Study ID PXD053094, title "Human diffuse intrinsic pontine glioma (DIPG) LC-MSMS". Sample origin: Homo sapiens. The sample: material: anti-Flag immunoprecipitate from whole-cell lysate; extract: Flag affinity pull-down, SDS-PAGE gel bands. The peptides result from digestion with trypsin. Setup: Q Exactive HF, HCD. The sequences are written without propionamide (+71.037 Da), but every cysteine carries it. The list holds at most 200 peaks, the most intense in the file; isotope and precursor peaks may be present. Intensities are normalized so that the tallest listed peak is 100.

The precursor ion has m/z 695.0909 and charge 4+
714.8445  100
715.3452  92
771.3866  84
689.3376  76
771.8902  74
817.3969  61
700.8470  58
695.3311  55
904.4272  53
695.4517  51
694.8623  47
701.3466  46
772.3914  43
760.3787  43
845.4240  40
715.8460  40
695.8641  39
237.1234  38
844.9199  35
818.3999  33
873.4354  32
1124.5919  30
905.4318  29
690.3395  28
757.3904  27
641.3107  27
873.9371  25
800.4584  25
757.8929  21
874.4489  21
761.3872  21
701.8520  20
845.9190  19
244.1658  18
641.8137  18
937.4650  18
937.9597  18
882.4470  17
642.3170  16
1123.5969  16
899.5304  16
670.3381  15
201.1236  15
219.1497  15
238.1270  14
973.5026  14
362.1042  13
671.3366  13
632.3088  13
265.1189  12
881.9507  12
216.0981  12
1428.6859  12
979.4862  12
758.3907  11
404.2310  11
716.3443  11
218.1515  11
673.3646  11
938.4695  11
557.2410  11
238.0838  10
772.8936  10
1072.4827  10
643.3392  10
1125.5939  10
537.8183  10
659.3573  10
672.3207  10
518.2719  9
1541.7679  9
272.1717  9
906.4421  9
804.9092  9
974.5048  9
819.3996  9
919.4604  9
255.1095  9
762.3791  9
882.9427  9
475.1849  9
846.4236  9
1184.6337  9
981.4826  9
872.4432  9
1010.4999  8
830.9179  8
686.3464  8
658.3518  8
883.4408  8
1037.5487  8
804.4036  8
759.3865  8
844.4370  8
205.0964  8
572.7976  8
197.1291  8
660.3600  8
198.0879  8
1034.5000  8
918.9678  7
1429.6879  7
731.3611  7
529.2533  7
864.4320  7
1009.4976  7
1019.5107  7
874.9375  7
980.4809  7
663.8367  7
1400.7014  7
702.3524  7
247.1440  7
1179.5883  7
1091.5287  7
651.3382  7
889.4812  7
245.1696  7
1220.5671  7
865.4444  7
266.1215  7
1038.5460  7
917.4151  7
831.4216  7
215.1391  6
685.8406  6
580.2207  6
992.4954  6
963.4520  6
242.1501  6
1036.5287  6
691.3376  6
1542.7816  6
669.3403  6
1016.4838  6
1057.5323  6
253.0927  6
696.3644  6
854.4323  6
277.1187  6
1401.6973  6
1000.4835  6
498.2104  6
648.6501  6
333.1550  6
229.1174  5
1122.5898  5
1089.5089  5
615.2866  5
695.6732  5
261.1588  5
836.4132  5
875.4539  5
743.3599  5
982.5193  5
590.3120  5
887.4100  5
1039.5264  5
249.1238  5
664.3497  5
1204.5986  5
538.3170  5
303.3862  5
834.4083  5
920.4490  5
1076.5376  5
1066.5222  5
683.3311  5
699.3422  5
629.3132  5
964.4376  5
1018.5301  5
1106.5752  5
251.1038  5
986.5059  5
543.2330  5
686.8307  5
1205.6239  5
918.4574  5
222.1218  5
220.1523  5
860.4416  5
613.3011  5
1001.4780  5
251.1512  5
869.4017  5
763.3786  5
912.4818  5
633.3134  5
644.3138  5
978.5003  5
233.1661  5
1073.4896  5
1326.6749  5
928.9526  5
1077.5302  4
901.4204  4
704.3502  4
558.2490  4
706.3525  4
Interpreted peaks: 198.09 -> b3-H2O+ | 201.12 -> y2-NH3+ | 205.10 -> int FG | 216.10 -> b3+ | 218.15 -> y2+ | 233.17 -> int LF-CO | 251.15 -> int HL | 261.16 -> int LF | 333.16 -> int FGQ | 404.23 -> y3+ | 518.27 -> y4+ | 529.25 -> a6+ | 557.24 -> b6+ | 558.25 -> b6+ iso1 | 615.29 -> y5-NH3+ | 632.31 -> y5+ | 633.31 -> y5+ iso1 | 641.31 -> b12++ | 641.81 -> b12++ iso1 | 642.32 -> b12++ iso2 | 670.34 -> b7+ | 671.34 -> b7+ iso1 | 672.32 -> y6-NH3+ | 689.34 -> y6+ | 690.34 -> y6+ iso1 | 691.34 -> y6+ iso2 | 714.84 -> b13++ | 715.35 -> b13++ iso1 | 715.85 -> b13++ iso2 | 716.34 -> int PD[Dehydrated]NFIF | 760.38 -> y7+ | 761.39 -> y7+ iso1 | 762.38 -> b14-H2O++ | 771.39 -> b14++ | 771.89 -> b14++ iso1 | 772.39 -> b14++ iso2 | 772.89 -> b14++ iso3 | 817.40 -> b8+ | 818.40 -> b8+ iso1 | 819.40 -> b8+ iso2 | 836.41 -> b15-NH3++ | 844.92 -> b15++ | 845.42 -> b15++ iso1 | 845.92 -> b15++ iso2 | 846.42 -> b15++ iso3 | 864.43 -> b16-H2O++ | 873.44 -> b16++ | 873.94 -> b16++ iso1 | 887.41 -> y9-NH3+ | 904.43 -> y9+ | 905.43 -> y9+ iso1 | 906.44 -> y9+ iso2 | 928.95 -> b17-NH3++ | 937.47 -> b17++ | 937.96 -> b17++ iso1 | 938.47 -> b17++ iso2 | 973.50 -> b9+ | 974.50 -> b9+ iso1 | 1000.48 -> b19-H2O++ | 1009.50 -> b19++ | 1072.48 -> y11-NH3+ | 1073.49 -> y11-NH3+ iso1 | 1089.51 -> y11+ | 1179.59 -> y21++ | 1428.69 -> b13+ | 1429.69 -> b13+ iso1 | 1541.77 -> b14+ | 1542.78 -> b14+ iso1
Potential peptides:
1. SGAFGHLFRPD[Dehydrated]NFIFGQSGAGNNWAK	85%
2. other	15%
Elemental formula: C128H177N37O34
Precursor mass error: +3.1 ppm
Cleavages seen: 18 of 25
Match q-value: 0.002
Protein match: Tubulin beta-3 chain (TUBB3, Q13509)
Protein's organism: Homo sapiens
Neutral mass: 2776.334 Da
Order not fixed by the main ion series: S1-A3, F4-G5, P10-N12, S18-G19, A25-K26